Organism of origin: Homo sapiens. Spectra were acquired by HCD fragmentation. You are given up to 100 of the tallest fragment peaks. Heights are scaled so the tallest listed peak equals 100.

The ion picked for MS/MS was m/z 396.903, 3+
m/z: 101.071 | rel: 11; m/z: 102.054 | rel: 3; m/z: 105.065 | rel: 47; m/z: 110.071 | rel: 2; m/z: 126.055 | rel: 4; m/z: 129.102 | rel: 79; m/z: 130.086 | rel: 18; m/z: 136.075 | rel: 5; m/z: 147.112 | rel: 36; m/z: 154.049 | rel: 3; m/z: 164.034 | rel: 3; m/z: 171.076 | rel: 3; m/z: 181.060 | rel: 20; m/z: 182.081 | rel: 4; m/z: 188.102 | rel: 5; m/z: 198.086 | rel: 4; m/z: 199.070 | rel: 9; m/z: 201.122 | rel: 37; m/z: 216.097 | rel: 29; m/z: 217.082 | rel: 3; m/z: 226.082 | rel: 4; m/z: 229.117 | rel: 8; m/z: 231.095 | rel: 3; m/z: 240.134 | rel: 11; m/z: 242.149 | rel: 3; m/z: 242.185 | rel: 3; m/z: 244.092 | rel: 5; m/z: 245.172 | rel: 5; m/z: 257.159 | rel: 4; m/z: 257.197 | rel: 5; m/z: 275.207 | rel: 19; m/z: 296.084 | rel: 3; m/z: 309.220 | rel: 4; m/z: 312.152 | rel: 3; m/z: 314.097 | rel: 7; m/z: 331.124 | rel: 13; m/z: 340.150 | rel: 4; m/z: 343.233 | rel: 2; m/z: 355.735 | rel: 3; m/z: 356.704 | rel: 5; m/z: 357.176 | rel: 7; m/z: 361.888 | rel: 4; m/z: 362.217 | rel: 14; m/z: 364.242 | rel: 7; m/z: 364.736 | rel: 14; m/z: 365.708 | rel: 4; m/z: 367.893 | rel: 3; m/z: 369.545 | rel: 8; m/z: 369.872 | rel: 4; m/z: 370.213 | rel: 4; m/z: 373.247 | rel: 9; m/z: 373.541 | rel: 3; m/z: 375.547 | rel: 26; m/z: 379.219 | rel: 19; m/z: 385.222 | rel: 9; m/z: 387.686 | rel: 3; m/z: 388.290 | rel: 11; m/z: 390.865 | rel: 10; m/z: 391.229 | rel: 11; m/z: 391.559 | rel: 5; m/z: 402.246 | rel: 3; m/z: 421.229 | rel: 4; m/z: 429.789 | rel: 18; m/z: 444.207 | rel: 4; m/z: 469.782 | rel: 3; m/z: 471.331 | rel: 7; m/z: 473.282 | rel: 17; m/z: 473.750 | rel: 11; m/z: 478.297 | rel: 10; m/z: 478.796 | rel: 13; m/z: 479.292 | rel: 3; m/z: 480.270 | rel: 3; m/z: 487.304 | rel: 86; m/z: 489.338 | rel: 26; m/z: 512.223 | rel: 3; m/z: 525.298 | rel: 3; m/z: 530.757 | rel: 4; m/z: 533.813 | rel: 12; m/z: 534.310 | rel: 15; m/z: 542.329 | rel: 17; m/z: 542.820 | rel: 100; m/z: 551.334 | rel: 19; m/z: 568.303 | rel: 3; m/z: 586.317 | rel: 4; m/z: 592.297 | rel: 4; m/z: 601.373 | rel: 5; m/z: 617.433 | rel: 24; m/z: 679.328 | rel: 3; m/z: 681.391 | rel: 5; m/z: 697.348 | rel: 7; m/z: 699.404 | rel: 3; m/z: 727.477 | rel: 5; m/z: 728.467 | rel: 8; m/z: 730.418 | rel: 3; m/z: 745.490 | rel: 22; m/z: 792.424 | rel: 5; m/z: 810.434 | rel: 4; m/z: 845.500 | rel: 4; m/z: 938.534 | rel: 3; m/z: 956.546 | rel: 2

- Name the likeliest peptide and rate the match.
  SQDIQKTIKK (99%)

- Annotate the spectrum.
  imm Q (101.071); y1-H2O (129.102); y1-NH3 (130.086); y1 (147.112); a2 (188.102); b2-H2O (198.086); b2-NH3 (199.070); int DI-CO (201.122); b2 (216.097); int DI (229.117); int IQ (242.149); int IK (242.185); int QD (244.092); y4^2 (245.172); int QK (257.159); y2-H2O (257.197); y2 (275.207); y5^2 (309.220); b3-NH3 (314.097); b3 (331.124); int KTI (343.233); int QDI (357.176); y6-H2O^2 (364.242); y6-NH3^2 (364.736); y9^3 (367.893); y6^2 (373.247); y3 (388.290); p-NH3^3 (391.229); y7^2 (429.789); b4 (444.207); y4-H2O (471.331); y8-H2O^2 (478.297); y8^2 (487.304); y4 (489.338); y9-H2O^2 (542.329); y9-NH3^2 (542.820); y9^2 (551.334); y5 (617.433); y6-H2O (727.477); y6-NH3 (728.467); y6 (745.490)